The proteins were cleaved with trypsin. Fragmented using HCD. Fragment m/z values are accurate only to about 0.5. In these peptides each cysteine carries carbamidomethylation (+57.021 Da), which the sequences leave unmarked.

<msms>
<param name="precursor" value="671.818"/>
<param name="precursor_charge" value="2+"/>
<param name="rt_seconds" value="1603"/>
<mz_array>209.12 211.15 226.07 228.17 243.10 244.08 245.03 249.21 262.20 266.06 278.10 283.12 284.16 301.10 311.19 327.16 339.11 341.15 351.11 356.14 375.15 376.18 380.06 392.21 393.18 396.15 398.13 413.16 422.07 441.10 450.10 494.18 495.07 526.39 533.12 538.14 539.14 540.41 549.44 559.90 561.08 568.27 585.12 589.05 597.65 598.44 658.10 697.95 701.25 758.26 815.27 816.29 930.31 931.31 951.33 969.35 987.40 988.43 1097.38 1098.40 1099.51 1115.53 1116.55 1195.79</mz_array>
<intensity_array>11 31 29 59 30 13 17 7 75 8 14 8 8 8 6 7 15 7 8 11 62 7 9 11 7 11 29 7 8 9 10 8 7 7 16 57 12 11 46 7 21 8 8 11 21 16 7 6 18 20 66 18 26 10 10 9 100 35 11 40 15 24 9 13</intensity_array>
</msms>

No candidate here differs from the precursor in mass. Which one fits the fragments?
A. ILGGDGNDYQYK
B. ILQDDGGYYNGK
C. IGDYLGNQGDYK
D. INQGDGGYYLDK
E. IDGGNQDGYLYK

D = INQGDGGYYLDK. Matched fragment ions of the b and y series: 3 for A, 8 for B, 0 for C, 15 for D and 3 for E.

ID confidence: very high, 99%
Assigned peaks: y2 262.20, y3 375.15, y4 538.14, y5 701.25, y6 758.26, y7 815.27, y8 930.31, y9 987.40, y9++ 494.18, y10 1115.53, b2 228.17, b3 356.14, b4 413.16, b6 585.12, y2-NH3 245.03, y9-H2O 969.35, y10-H2O 1097.38, y10-NH3 1098.40, b3-NH3 339.11, b4-NH3 396.15, b9-NH3 951.33, y3 M+1 376.18, y4 M+1 539.14, y7 M+1 816.29, y8 M+1 931.31, y9 M+1 988.43, y10-NH3 M+1 1099.51, y10 M+1 1116.55